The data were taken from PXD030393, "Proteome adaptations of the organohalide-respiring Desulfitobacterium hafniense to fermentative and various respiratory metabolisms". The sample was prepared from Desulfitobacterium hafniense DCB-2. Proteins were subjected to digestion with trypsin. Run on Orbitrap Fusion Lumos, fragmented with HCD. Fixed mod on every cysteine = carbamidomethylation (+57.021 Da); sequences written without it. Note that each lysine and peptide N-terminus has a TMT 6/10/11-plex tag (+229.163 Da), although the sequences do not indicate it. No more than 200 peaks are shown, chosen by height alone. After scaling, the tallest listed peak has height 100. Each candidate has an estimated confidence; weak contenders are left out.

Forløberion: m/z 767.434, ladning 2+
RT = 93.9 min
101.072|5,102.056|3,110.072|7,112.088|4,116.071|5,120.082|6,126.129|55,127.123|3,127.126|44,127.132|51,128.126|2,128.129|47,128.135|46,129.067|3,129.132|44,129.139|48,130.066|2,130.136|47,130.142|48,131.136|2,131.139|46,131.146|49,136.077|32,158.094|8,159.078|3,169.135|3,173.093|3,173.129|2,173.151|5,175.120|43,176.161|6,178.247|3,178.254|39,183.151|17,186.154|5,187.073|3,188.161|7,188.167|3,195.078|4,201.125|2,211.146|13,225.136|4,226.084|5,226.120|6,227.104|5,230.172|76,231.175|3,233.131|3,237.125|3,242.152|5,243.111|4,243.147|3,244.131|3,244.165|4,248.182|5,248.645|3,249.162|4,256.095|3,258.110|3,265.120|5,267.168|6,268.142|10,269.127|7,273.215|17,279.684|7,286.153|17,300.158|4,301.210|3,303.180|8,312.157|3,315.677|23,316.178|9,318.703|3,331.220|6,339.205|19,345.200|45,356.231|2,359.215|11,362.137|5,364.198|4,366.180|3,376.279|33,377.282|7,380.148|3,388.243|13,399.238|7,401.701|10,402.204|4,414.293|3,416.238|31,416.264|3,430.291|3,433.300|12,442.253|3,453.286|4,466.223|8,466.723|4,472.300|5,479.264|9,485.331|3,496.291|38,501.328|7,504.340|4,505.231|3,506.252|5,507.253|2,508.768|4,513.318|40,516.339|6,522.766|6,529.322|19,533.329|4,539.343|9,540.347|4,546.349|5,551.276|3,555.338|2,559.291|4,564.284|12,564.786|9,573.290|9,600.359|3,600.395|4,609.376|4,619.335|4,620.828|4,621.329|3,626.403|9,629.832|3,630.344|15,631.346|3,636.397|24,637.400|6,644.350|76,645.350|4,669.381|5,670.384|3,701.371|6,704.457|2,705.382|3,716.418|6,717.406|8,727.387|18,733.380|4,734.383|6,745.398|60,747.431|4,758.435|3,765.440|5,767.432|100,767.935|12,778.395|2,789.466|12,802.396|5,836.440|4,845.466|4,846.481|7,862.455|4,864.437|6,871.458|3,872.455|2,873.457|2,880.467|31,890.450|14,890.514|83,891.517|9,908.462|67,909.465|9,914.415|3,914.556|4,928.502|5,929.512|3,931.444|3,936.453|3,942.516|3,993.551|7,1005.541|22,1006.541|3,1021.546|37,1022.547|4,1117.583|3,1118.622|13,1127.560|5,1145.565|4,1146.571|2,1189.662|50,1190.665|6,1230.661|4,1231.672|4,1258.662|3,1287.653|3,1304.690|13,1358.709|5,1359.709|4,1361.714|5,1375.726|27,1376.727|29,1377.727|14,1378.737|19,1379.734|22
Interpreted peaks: 175.120 = y1+, 303.180 = y2+, 416.264 = y3+, 513.318 = y4+, 626.403 = y5+, 789.466 = y6+, 890.514 = y7+, 1005.541 = y8+, 1118.622 = y9+, 1189.662 = y10+, 345.200 = b1+, 416.238 = b2+, 529.322 = b3+, 644.350 = b4+, 745.398 = b5+, 908.462 = b6+, 1021.546 = b7+, 158.094 = y1-NH3+, 286.153 = y2-NH3+, 399.238 = y3-NH3+, 496.291 = y4-NH3+, 609.376 = y5-NH3+, 727.387 = b5-H2O+, 890.450 = b6-H2O+, 388.243 = a2+, 501.328 = a3+, 717.406 = a5+, 880.467 = a6+, 993.551 = a7+, 767.432 = prec++, 183.151 = IP-CO internal, 211.146 = IP internal, 237.125 = TY-CO internal, 242.152 = LQ internal, 265.120 = TY internal, 300.158 = ALD internal, 339.205 = PLQ internal, 362.137 = DTY-H2O internal, 380.148 = DTY internal, 101.072 = immonium Q, 112.088 = immonium R-NH3, 136.077 = immonium Y, 230.172 = whole tag, 126.129 = tag reporter, 127.123 = tag reporter, 127.126 = tag reporter, 127.132 = tag reporter, 128.126 = tag reporter, 128.129 = tag reporter, 128.135 = tag reporter, 129.132 = tag reporter, 129.139 = tag reporter, 130.136 = tag reporter, 130.142 = tag reporter, 131.136 = tag reporter, 131.139 = tag reporter, 131.146 = tag reporter, 231.175 = whole tag M+1, 645.350 = b4+ M+1, 767.935 = prec++ M+1, 891.517 = y7+ M+1, 909.465 = b6+ M+1, 1006.541 = y8+ M+1, 1022.547 = b7+ M+1, 1190.665 = y10+ M+1
Candidates, best first:
1. DALDTYIPLQR, probability 99%
Chemical formula: C66[13C]4H113N16[15N]O21
Monoisotopic mass: 1532.8401 Da
Explained intensity: 67%
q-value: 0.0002
Source protein: DNA polymerase III subunit alpha (Dhaf_2410, B8FTK4)
Position in protein: 515-525
Species: Desulfitobacterium hafniense